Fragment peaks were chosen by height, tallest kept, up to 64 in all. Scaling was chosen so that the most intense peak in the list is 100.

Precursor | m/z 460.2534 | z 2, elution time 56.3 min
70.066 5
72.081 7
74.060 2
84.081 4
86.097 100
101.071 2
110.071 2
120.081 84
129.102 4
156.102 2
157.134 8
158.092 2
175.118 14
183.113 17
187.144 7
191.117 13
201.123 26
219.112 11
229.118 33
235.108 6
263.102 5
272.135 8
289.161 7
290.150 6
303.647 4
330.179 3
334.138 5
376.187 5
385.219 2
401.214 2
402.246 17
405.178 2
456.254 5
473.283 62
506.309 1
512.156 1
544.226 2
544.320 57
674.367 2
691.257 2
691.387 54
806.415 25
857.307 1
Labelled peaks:
  175.12 y1 +R
  289.16 y2 +N
  402.25 y3 +L
  473.28 y4 +A
  544.32 y5 +A
  691.39 y6 +F
  806.42 y7 +D
  229.12 b2 +LD
  376.19 b3 +F
  158.09 y1-NH3
  272.14 y2-NH3
  385.22 y3-NH3
  456.25 y4-NH3
  674.37 y6-NH3
  201.12 a2
  191.12 int. FA-CO
  219.11 int. FA
  235.11 int. DF-CO
  263.10 int. DF
  290.15 int. FAA
  334.14 int. DFA
  405.18 int. DFAA
  86.10 immonium L/I
  120.08 immonium F
Best hit: LDFAALNR (confident, 99%)
Molecular formula: C41H66N12O12 | Mass error: -0.1 ppm | Explained intensity: 88% | Cleavages seen: 7 of 7 | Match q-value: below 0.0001 | Measured neutral mass: 918.492 Da

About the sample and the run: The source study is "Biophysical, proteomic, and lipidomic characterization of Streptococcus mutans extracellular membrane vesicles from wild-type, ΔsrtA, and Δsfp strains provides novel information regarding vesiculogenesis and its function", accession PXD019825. Sampled organism(s): Streptococcus mutans serotype C. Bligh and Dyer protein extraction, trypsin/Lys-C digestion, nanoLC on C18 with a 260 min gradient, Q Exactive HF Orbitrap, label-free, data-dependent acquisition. Digest: trypsin. What were the spectra measured on? Q Exactive HF.